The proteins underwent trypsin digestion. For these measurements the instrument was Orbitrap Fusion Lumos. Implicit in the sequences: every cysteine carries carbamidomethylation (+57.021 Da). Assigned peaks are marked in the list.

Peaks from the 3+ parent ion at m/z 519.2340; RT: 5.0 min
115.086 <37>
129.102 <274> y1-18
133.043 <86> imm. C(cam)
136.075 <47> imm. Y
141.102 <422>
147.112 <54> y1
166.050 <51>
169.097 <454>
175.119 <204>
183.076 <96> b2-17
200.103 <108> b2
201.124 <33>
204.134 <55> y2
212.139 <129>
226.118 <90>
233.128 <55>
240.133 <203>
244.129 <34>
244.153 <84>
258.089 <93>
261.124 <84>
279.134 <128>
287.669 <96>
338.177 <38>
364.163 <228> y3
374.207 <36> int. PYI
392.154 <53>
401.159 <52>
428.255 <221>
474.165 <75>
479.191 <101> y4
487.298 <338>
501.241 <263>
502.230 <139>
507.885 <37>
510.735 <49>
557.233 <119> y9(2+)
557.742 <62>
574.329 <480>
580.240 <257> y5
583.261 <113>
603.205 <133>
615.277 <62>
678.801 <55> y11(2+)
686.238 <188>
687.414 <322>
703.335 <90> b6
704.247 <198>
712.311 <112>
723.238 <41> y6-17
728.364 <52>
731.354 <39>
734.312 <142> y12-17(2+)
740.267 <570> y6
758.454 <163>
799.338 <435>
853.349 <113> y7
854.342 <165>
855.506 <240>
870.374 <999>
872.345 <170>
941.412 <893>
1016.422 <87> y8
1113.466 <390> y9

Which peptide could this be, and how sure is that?
AQDKPYICTDCGK
Confidence: almost certain

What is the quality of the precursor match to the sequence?
A theoretical m/z of 519.2342 puts the error at -0.3 ppm.

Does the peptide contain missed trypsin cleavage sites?
None were missed.